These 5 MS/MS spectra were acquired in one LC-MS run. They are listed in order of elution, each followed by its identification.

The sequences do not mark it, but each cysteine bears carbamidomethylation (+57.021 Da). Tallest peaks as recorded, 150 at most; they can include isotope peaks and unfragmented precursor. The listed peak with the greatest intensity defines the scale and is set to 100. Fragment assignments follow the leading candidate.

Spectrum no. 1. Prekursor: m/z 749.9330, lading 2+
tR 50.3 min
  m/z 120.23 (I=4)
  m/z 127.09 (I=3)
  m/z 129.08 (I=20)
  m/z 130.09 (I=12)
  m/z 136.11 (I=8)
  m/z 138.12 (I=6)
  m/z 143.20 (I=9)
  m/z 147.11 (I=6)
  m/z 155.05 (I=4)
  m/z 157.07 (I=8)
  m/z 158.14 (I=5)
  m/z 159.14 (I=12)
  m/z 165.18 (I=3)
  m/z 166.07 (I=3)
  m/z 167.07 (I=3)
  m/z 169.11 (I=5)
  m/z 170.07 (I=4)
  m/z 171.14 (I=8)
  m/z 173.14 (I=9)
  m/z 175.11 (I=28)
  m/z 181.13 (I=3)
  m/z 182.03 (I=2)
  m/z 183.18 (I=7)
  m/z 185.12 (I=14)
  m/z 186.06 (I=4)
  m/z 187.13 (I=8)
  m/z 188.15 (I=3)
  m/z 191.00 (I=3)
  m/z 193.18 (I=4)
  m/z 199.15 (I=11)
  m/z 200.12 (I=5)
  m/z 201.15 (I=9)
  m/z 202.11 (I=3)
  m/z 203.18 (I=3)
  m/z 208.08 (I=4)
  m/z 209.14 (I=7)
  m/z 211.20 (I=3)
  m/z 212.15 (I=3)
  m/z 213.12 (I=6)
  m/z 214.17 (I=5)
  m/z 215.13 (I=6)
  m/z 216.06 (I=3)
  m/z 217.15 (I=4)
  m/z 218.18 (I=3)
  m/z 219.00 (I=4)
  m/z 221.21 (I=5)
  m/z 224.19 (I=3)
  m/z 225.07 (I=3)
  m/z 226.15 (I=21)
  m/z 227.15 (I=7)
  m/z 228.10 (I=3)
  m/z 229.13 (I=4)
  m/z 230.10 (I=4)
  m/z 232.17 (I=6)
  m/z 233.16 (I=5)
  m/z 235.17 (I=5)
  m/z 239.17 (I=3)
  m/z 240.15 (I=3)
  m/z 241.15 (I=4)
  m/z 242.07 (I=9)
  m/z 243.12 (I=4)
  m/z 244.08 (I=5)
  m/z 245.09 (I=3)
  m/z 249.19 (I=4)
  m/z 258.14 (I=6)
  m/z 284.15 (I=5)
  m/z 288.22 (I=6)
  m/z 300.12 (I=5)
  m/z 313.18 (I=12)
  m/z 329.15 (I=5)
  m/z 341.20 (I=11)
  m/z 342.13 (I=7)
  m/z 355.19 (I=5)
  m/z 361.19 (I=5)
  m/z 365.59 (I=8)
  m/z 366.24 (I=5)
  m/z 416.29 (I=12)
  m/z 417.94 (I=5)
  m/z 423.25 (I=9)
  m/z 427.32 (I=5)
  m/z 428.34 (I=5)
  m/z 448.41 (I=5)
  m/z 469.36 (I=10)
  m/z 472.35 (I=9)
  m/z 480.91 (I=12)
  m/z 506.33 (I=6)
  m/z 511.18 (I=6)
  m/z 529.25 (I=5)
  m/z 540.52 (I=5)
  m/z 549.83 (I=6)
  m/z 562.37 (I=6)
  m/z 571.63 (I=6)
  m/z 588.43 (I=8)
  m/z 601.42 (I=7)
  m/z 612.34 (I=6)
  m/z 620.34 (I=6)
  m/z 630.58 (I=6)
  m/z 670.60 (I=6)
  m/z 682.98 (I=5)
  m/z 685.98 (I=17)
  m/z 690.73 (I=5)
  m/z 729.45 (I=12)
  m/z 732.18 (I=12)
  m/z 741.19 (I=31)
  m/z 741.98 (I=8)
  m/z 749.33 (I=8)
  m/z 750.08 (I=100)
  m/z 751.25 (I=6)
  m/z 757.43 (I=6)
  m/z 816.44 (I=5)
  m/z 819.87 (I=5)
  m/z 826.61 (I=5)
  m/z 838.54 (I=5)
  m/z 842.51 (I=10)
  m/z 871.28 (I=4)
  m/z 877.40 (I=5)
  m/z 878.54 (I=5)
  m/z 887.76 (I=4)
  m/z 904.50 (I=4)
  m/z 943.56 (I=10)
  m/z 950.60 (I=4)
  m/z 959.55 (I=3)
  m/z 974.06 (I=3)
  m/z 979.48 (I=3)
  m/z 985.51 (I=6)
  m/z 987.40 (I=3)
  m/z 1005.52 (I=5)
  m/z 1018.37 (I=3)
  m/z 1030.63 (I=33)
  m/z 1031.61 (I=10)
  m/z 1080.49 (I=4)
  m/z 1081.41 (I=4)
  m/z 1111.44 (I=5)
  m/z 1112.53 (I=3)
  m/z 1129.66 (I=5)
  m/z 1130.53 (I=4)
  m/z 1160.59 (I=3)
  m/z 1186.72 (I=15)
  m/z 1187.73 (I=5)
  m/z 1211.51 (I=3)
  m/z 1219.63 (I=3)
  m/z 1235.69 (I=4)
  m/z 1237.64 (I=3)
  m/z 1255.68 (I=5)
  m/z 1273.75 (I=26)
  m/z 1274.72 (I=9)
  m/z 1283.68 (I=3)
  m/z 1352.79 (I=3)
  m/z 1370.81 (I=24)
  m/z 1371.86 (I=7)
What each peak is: 175.11 -> y1 +R | 288.22 -> y2 +L | 472.35 -> y4 +AL | 601.42 -> y5 +E | 729.45 -> y6 +Q | 842.51 -> y7 +I | 943.56 -> y8 +T | 1030.63 -> y9 +S | 1129.66 -> y10 +V | 1186.72 -> y11 +G | 1273.75 -> y12 +S | 1370.81 -> y13 +P | 685.98 -> y13^2 | 226.15 -> b2 +KP | 313.18 -> b3 +S | 469.36 -> b5 +GV | 1211.51 -> b12 | 1255.68 -> y12-H2O | 1352.79 -> y13-H2O | 208.08 -> b2-H2O | 209.14 -> b2-NH3 | 741.19 -> parent-H2O^2 | 1031.61 -> y9 M+1 | 1130.53 -> y10 M+1 | 1187.73 -> y11 M+1 | 1274.72 -> y12 M+1 | 1371.86 -> y13 M+1
Candidate: KPSGVSTIQEALLR
Confidence: confident, 99%
Alternatives: none in contention
Mods: none
Chemical formula: C65H115N19O21
Precursor mass error: -0.0 ppm
Backbone bonds with an ion: 12 of 13
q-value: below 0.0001
Taxon: Mycolicibacterium smegmatis
Neutral mass: 1497.851 Da

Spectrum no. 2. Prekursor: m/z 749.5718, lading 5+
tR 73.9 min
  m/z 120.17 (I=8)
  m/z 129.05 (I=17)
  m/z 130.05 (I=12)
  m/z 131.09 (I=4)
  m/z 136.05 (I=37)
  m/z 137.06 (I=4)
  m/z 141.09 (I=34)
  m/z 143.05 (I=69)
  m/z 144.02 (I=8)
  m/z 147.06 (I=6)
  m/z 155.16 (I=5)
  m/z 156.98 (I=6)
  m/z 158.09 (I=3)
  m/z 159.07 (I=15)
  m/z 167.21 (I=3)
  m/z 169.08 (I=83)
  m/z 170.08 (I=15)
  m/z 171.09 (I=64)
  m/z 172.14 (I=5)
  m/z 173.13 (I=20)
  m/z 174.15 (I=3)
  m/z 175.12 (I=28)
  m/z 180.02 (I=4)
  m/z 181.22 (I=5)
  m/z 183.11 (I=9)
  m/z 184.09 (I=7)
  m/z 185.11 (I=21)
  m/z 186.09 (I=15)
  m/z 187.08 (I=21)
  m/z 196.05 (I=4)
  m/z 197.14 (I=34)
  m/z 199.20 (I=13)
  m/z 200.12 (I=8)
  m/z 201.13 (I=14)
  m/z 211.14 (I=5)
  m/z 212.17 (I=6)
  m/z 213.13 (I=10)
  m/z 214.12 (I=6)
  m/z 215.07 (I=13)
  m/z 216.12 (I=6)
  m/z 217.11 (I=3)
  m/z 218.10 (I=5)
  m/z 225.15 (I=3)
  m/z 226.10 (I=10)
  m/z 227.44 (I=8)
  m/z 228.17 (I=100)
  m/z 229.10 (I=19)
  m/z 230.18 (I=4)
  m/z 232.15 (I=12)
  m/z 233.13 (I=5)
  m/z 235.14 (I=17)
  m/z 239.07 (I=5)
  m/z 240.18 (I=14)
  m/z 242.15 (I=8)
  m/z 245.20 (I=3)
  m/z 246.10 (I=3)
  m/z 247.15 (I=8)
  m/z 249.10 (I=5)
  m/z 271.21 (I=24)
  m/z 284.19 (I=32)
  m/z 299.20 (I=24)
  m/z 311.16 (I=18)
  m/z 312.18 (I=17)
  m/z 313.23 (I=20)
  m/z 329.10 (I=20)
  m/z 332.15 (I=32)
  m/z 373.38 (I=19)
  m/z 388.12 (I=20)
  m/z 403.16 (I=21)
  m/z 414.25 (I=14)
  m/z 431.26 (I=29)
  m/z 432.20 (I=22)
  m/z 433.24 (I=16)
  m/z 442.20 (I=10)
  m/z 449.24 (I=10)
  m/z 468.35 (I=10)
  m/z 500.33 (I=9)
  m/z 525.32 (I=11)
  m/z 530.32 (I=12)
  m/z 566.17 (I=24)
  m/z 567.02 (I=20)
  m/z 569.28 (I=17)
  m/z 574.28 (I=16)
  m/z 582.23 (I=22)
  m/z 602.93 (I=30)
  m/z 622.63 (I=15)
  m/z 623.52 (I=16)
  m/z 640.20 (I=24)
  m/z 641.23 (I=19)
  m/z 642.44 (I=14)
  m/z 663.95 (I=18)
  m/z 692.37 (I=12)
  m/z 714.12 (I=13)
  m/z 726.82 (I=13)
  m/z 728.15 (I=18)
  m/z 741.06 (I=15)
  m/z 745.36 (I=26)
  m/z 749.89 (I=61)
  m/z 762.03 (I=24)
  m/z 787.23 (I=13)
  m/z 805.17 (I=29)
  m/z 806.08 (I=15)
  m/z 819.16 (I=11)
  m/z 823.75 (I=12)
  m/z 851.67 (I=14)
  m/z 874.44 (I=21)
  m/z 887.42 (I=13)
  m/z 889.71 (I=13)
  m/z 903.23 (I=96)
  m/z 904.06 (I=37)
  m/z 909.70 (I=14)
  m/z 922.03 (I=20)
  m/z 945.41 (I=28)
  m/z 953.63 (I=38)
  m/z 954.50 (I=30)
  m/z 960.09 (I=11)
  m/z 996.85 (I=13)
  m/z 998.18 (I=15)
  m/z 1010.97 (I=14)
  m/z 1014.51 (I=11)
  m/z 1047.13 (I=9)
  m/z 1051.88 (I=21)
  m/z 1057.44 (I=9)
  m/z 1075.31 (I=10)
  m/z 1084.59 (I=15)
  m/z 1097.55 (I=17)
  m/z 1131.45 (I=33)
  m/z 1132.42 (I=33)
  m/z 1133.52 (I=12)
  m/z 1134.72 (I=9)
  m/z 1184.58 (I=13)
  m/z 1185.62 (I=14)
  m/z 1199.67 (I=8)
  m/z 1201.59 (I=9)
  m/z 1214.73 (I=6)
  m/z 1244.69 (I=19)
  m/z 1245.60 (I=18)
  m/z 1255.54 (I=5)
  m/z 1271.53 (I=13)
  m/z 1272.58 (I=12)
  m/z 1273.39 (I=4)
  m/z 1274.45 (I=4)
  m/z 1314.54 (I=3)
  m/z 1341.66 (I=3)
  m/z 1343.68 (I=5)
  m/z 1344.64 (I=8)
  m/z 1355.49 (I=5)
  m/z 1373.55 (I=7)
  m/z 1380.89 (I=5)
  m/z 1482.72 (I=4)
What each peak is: 175.12 -> y1 +R | 232.15 -> y2 +G | 388.12 -> y4 +GV | 525.32 -> y5 +H | 582.23 -> y6 +G | 745.36 -> y7 +Y | 874.44 -> y8 +E | 945.41 -> y9 +A | 1131.45 -> y11 +GE | 1244.69 -> y12 +I | 1343.68 -> y13 +V | 171.09 -> b2 +GL | 228.17 -> b3 +G | 299.20 -> b4 +A | 1201.59 -> b24^2 | 215.07 -> y2-NH3 | 313.23 -> y3-H2O | 1057.44 -> y10-NH3 | 449.24 -> b6-H2O | 143.05 -> a2 | 271.21 -> a4 | 120.17 -> immonium F | 136.05 -> immonium Y | 1245.60 -> y12 M+1
Candidate: GLGAPAYVVTSTGPDHDKEFSATVVIGEAEYGHGVGR
Confidence: fairly confident, 90%
Alternatives: none in contention
Mods: none
Chemical formula: C165H251N45O55
Precursor mass error: -0.0 ppm
Backbone bonds with an ion: 14 of 36
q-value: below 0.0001
Taxon: Mycolicibacterium smegmatis
Neutral mass: 3742.823 Da

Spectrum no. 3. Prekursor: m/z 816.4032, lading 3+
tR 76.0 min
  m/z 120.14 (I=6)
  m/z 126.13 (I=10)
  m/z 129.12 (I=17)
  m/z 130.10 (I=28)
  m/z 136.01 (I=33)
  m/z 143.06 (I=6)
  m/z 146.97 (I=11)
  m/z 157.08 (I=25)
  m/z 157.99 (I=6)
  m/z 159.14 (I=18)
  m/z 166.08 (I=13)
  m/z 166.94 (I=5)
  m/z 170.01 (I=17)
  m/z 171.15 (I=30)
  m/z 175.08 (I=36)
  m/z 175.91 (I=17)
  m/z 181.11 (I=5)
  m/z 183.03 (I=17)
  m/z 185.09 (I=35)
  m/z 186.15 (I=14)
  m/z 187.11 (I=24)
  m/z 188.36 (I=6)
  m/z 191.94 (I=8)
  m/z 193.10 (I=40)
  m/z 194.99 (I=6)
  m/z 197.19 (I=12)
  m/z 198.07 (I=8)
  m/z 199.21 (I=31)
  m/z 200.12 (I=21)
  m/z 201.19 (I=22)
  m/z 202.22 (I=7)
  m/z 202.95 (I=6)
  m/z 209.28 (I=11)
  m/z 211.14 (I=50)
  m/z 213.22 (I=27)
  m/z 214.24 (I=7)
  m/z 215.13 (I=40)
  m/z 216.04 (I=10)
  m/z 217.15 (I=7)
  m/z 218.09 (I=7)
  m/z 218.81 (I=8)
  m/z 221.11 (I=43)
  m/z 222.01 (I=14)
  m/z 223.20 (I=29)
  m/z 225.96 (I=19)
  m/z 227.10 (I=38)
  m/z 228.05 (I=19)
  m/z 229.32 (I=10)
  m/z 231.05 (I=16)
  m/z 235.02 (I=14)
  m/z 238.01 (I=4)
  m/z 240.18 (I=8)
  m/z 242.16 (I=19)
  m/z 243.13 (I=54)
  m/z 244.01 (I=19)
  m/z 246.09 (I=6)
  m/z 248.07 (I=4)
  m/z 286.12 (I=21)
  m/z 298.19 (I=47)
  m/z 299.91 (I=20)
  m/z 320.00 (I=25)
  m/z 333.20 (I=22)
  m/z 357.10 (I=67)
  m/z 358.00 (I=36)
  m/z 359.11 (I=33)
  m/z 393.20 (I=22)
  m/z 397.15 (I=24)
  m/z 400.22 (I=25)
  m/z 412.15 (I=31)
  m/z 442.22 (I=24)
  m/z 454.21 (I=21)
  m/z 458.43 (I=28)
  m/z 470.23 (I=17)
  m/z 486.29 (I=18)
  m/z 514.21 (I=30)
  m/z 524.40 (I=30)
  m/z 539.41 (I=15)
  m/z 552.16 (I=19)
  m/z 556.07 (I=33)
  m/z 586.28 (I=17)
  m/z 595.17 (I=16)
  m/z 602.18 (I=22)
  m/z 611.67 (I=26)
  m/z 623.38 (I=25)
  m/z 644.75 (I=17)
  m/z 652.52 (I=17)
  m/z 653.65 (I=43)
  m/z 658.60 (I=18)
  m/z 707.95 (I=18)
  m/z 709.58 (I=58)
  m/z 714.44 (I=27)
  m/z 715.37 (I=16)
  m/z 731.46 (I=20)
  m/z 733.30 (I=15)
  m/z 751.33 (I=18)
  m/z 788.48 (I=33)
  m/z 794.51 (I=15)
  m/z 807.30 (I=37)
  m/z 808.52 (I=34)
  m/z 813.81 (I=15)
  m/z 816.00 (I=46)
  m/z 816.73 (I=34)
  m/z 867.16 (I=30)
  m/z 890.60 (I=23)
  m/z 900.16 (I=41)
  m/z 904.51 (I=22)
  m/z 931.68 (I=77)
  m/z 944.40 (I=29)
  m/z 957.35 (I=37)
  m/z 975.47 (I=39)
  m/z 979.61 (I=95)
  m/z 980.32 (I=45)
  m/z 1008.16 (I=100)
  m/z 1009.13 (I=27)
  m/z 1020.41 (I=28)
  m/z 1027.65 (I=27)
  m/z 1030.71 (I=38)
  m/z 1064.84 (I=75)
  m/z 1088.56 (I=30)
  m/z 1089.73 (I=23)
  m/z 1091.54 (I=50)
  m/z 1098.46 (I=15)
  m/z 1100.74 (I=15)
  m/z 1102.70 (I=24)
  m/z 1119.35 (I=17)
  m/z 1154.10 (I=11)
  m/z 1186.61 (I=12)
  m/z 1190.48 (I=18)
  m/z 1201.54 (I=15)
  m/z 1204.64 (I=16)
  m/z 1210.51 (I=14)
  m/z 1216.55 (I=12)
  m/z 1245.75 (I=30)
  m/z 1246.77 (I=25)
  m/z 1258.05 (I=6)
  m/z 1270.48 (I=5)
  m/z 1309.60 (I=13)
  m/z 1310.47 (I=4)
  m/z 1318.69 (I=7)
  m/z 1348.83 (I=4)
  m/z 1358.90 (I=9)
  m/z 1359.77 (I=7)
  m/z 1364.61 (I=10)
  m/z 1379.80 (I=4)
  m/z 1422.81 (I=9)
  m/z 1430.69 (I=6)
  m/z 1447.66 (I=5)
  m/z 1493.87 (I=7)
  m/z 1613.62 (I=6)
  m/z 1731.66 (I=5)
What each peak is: 175.08 -> y1 +R | 931.68 -> y7 | 1204.64 -> y9 +WS | 652.52 -> y10^2 +V | 709.58 -> y11^2 +N | 867.16 -> y14^2 +AED | 979.61 -> y16^2 +PQ | 653.65 -> y16^3 | 1008.16 -> y17^2 +G | 1064.84 -> y18^2 +L | 221.11 -> b2 +GY | 1030.71 -> b10 | 193.10 -> a2 | 1186.61 -> y9-H2O or y20-H2O^2 | 136.01 -> immonium Y | 159.14 -> immonium W
Candidate: GYVLGPQAEDNVWSLTQEERR
Confidence: confident, 99%
Alternatives: none in contention
Mods: none
Chemical formula: C106H163N31O36
Precursor mass error: +0.0 ppm
Backbone bonds with an ion: 10 of 20
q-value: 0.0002
Taxon: Mycolicibacterium smegmatis
Neutral mass: 2446.188 Da

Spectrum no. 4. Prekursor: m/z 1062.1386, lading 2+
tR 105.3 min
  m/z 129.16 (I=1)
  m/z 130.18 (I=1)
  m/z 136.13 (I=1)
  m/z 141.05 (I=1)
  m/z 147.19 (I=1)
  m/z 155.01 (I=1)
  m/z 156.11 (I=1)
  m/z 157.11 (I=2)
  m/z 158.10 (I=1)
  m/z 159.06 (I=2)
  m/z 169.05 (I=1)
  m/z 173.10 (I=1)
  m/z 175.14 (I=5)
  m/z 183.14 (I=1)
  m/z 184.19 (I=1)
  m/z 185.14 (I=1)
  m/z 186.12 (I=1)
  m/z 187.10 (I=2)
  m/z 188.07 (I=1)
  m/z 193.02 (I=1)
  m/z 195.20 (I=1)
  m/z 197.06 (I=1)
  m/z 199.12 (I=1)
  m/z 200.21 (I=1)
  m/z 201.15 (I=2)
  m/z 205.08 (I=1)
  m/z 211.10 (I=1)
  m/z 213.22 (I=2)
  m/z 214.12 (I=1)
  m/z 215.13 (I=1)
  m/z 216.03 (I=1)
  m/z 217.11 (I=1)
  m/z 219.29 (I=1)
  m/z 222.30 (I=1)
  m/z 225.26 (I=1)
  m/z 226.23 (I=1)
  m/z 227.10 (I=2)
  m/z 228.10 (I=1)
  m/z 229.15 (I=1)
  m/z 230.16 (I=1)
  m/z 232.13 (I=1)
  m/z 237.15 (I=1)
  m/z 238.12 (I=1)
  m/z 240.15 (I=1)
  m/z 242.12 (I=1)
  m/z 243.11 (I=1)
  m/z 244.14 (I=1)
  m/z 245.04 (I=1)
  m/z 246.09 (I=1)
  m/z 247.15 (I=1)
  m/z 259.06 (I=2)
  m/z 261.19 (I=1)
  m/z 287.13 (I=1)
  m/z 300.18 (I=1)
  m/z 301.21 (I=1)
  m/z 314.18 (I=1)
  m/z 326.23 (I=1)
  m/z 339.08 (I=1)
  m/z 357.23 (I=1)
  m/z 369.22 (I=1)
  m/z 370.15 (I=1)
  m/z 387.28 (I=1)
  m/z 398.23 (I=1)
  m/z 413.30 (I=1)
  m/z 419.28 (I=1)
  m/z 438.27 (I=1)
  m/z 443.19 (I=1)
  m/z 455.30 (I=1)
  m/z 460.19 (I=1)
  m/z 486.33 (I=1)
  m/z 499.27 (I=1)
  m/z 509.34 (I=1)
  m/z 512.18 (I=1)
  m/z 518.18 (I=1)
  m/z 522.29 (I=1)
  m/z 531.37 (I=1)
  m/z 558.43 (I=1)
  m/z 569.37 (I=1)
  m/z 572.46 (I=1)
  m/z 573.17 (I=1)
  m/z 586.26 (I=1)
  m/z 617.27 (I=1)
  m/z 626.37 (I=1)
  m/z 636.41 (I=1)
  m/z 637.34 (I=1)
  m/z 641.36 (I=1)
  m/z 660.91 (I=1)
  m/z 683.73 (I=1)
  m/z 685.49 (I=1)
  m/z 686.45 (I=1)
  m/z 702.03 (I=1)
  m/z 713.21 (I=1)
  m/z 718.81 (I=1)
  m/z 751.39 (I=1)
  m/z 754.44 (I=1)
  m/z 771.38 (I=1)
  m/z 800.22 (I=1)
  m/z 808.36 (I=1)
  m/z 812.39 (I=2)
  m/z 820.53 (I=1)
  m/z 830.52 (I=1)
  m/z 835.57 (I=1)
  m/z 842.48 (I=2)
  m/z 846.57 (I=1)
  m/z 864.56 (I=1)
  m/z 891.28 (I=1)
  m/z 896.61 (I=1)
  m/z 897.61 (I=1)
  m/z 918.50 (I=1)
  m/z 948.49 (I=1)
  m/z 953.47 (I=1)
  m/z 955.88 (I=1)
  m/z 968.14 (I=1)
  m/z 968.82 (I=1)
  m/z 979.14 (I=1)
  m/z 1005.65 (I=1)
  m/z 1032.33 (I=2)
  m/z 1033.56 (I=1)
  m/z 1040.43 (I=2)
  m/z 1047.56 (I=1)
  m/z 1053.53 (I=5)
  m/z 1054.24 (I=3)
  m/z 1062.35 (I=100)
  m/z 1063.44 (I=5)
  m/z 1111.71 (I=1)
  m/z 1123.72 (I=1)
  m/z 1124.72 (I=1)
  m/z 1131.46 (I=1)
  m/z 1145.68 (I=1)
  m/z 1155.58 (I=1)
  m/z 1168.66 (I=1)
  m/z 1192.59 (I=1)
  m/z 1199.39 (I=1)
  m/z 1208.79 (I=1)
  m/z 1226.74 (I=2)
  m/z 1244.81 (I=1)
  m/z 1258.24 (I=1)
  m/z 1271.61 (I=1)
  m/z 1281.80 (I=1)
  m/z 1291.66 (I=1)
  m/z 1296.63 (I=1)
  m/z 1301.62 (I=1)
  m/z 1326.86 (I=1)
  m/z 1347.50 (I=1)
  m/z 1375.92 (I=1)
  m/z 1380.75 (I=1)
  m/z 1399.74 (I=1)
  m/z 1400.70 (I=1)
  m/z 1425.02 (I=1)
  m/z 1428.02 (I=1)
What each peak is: 175.14 -> y1 +R | 897.61 -> y8 | 1168.66 -> y11 +SIA | 1281.80 -> y12 +L | 1380.75 -> y13 +V | 842.48 -> b7 | 1155.58 -> b10 +LSI | 1226.74 -> b11 +A | 157.11 -> y1-H2O | 287.13 -> b2-NH3 | 512.18 -> b4-NH3 | 1208.79 -> b11-H2O | 129.16 -> a1 | 1053.53 -> parent-H2O^2
Candidate: RFPQLTVLSIAPLLANTIR
Confidence: confident, 99%
Alternatives: none in contention
Mods: none
Chemical formula: C98H167N27O25
Precursor mass error: +0.0 ppm
Backbone bonds with an ion: 6 of 18
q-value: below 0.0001
Taxon: Mycolicibacterium smegmatis
Neutral mass: 2122.263 Da

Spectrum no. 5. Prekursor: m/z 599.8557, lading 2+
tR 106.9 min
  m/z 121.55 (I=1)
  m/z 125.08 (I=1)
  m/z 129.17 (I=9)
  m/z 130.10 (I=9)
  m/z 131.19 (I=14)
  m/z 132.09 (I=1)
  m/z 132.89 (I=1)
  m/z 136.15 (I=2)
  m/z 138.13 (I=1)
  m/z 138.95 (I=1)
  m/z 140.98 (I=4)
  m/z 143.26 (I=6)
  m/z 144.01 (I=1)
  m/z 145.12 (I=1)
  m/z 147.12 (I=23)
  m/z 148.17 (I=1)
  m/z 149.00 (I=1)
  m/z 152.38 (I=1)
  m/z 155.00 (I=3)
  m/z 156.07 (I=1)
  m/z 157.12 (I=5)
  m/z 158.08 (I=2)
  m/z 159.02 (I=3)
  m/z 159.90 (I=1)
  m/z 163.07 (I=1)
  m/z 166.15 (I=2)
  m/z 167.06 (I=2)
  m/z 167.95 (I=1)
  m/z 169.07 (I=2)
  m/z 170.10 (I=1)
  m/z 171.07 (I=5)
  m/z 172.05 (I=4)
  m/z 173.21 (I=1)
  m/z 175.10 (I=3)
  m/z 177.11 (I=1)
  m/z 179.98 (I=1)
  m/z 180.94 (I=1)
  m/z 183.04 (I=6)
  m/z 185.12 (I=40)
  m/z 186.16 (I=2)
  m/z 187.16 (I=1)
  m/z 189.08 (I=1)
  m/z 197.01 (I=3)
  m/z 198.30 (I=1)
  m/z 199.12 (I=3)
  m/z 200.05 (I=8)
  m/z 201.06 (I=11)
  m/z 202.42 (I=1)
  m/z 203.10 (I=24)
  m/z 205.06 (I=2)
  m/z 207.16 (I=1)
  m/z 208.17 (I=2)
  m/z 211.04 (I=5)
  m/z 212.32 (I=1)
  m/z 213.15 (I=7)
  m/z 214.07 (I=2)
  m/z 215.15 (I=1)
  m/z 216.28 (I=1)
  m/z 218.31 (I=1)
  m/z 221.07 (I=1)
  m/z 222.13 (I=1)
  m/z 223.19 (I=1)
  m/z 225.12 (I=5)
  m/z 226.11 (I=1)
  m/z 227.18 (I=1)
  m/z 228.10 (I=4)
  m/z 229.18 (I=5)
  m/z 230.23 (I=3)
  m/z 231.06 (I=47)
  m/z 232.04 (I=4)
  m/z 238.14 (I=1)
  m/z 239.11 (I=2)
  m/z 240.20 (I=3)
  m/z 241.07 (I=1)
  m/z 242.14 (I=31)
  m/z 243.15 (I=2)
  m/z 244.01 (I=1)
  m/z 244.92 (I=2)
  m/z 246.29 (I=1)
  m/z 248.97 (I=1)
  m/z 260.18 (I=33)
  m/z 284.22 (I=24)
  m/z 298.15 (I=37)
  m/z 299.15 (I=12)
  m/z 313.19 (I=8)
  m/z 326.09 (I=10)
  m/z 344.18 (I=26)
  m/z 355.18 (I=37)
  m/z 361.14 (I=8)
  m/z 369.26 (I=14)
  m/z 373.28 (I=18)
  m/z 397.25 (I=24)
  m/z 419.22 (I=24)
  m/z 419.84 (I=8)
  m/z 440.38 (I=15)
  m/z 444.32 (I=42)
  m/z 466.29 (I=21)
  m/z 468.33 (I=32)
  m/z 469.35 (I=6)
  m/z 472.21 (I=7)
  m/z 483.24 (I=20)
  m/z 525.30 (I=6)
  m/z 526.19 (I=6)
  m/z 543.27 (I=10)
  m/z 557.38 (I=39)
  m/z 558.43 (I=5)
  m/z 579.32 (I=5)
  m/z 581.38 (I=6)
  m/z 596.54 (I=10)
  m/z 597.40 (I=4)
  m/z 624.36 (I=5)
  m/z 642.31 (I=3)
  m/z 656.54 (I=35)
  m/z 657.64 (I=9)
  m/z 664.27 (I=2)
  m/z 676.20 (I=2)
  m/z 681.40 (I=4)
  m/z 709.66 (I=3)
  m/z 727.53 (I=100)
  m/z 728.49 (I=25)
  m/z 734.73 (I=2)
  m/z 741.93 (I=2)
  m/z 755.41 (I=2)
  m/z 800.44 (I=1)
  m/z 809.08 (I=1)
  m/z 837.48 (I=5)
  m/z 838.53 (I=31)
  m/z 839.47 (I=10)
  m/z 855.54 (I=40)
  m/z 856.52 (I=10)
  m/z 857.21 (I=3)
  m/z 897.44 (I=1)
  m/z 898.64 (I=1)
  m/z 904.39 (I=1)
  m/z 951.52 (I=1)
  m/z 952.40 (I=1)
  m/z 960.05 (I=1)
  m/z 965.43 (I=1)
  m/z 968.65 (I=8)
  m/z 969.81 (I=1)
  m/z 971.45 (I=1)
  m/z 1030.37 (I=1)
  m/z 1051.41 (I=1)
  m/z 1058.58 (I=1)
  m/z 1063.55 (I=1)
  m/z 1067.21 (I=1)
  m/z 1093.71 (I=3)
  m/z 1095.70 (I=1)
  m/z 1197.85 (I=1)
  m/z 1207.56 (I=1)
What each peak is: 147.12 -> y1 +K | 260.18 -> y2 +L | 373.28 -> y3 +L | 444.32 -> y4 +A | 557.38 -> y5 +I | 656.54 -> y6 +V | 727.53 -> y7 +A | 855.54 -> y8 +Q | 968.65 -> y9 +L | 231.06 -> b2 +DD | 344.18 -> b3 +L | 472.21 -> b4 +Q | 543.27 -> b5 +A | 642.31 -> b6 +V | 755.41 -> b7 +I | 129.17 -> y1-H2O | 130.10 -> y1-NH3 | 242.14 -> y2-H2O | 355.18 -> y3-H2O | 838.53 -> y8-NH3 | 213.15 -> b2-H2O | 326.09 -> b3-H2O | 525.30 -> b5-H2O | 624.36 -> b6-H2O | 203.10 -> a2 | 558.43 -> y5 M+1 | 657.64 -> y6 M+1 | 728.49 -> y7 M+1 | 839.47 -> y8-NH3 M+1 | 856.52 -> y8 M+1 | 969.81 -> y9 M+1
Candidate: DDLQAVIALLK
Confidence: confident, 99%
Alternatives: none in contention
Mods: none
Chemical formula: C54H95N13O17
Precursor mass error: -0.0 ppm
Backbone bonds with an ion: 9 of 10
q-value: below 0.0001
Taxon: Mycolicibacterium smegmatis
Neutral mass: 1197.697 Da

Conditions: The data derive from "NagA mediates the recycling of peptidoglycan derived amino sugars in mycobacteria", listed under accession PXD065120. The sample originates from Mycolicibacterium smegmatis. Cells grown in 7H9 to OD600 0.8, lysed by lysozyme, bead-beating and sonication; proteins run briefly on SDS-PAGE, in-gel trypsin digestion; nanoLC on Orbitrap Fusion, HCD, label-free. Recorded for this sample: material: whole cells; medium: Middlebrook 7H9; time: mid-exponential phase (OD600 0.8); genotype: nagA deletion mutant. Protease: trypsin. Instrument = Orbitrap Fusion. Low-resolution MS/MS; allow 0.5 m/z on fragment masses.